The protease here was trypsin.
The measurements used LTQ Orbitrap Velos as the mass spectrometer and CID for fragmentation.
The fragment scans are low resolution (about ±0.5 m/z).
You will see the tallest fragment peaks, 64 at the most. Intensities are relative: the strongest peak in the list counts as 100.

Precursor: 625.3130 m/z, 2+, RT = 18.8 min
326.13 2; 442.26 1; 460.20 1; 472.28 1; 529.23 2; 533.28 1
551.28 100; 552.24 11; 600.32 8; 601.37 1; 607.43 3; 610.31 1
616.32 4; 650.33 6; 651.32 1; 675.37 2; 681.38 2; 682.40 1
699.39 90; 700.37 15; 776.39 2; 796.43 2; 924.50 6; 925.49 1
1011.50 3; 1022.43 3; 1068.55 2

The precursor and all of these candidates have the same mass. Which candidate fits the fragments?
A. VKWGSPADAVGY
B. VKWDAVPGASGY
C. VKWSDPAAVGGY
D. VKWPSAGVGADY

Selected: B, VKWDAVPGASGY. Count the b and y ions that match: 3 for A, 11 for B, 4 for C and 2 for D.

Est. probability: 0.99
Interpreted peaks: [(326.13, "y3"), (551.28, "y6"), (650.33, "y7"), (1022.43, "y10"), (529.23, "b4"), (600.32, "b5"), (699.39, "b6"), (796.43, "b7"), (924.50, "b9"), (1011.50, "b10"), (1068.55, "b11"), (533.28, "y6-H2O"), (681.38, "b6-H2O"), (616.32, "prec-H2O++"), (552.24, "y6 isotope"), (601.37, "b5 isotope"), (651.32, "y7 isotope"), (700.37, "b6 isotope"), (925.49, "b9 isotope")]